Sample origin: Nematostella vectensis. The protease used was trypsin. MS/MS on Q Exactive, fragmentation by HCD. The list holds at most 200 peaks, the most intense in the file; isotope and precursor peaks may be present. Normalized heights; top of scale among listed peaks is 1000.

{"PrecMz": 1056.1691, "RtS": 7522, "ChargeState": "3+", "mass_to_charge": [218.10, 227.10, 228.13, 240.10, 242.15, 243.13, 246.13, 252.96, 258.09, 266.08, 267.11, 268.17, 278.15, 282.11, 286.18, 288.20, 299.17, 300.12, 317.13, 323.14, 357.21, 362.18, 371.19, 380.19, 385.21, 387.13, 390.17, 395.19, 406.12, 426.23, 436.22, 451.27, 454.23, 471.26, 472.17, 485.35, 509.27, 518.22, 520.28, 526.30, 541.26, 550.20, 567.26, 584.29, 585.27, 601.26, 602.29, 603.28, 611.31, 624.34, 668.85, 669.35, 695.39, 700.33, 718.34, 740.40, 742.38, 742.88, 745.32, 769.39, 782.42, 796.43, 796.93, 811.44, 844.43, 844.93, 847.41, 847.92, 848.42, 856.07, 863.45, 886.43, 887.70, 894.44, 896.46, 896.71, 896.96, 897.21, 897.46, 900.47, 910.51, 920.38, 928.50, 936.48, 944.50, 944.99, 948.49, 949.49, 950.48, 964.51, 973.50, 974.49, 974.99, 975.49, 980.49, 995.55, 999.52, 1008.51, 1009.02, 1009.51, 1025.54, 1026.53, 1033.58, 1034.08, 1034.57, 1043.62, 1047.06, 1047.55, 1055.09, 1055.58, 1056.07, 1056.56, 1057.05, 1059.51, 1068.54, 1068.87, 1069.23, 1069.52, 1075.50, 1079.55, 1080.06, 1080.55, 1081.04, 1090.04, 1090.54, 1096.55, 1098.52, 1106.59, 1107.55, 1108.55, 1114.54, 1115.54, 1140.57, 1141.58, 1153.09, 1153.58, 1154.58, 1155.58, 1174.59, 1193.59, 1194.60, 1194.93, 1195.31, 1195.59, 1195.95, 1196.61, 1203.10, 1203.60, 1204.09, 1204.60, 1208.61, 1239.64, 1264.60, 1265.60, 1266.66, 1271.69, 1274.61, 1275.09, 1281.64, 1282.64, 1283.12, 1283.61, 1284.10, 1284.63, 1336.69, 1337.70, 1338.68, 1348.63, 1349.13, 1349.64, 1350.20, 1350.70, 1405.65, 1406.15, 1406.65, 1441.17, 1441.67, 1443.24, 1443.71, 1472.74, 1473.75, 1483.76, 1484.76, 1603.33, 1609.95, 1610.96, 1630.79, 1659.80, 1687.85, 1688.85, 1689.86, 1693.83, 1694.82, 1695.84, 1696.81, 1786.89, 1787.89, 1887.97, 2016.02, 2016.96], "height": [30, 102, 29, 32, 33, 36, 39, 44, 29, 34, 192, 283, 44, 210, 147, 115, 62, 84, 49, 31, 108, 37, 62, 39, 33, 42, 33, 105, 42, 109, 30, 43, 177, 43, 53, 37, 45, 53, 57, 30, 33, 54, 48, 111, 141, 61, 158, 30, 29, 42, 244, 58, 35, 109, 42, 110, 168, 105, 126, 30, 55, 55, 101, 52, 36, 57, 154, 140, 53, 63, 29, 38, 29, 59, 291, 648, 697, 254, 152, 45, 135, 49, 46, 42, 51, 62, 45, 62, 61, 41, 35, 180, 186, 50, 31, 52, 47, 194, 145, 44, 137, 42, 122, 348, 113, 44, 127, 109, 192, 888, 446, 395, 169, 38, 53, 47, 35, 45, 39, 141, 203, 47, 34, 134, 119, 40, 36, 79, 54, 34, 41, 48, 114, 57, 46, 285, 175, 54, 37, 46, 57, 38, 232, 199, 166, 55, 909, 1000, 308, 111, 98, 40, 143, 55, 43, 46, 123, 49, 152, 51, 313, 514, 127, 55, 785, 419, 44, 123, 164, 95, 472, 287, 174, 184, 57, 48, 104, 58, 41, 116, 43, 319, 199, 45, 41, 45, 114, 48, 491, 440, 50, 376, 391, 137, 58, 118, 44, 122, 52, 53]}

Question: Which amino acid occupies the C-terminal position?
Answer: R, arginine.

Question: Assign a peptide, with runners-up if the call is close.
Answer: ATIANMC(+57.02)PEYGATVGFFPVDDKSMLYLR (prob. 99%)

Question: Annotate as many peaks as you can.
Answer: 227.10 internal-PE, 258.09 internal-C(+57.02)P, 268.17 b3-H2O, 286.18 b3, 288.20 y2, 299.17 internal-IAN, 317.13 internal-ANM, 357.21 b4, 387.13 internal-C(+57.02)PE, 390.17 internal-PEY, 406.12 internal-NMC(+57.02), 451.27 y3, 454.23 b5-NH3, 471.26 b5, 518.22 internal-PEYGA, 584.29 b6-H2O, 585.27 b6-NH3, 602.29 b6, 611.31 y10-H2O++, 668.85 y11++, 669.35 y11++ M+1, 695.39 y5, 742.38 y12++, 742.88 y12++ M+1, 782.42 y6, 844.43 y14++, 844.93 y14++ M+1, 910.51 y7, 944.50 y16++, 944.99 y16++ M+1, 999.52 y18-H2O++, 1008.51 y18++, 1009.02 y18++ M+1, 1009.51 y18++ M+2, 1025.54 y8, 1090.04 y19++, 1090.54 y19++ M+1, 1140.57 y9, 1141.58 y9 M+1, 1194.60 y21-NH3++, 1203.10 y21++, 1203.60 y21++ M+1, 1204.09 y21++ M+2, 1204.60 y21++ M+3, 1239.64 y10, 1274.61 y22-NH3++, 1283.12 y22++, 1336.69 y11, 1337.70 y11 M+1, 1348.63 y23++, 1349.13 y23++ M+1, 1349.64 y23++ M+2, 1405.65 y24++, 1406.15 y24++ M+1, 1406.65 y24++ M+2, 1441.17 y25++, 1441.67 y25++ M+1, 1483.76 y12, 1484.76 y12 M+1, 1630.79 y13, 1687.85 y14, 1688.85 y14 M+1, 1689.86 y14 M+2, 1786.89 y15, 1787.89 y15 M+1, 1887.97 y16, 2016.02 y18

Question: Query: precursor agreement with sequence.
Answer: Error -3.7 ppm vs. calculated m/z 1056.1731.

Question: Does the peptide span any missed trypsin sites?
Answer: The count is 1, after K22.

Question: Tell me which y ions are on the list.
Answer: y2, y3, y5, y6, y7, y8, y9, y10, y11, y12, y13, y14, y15, y16, y18, y19, y21, y22, y23, y24 and y25.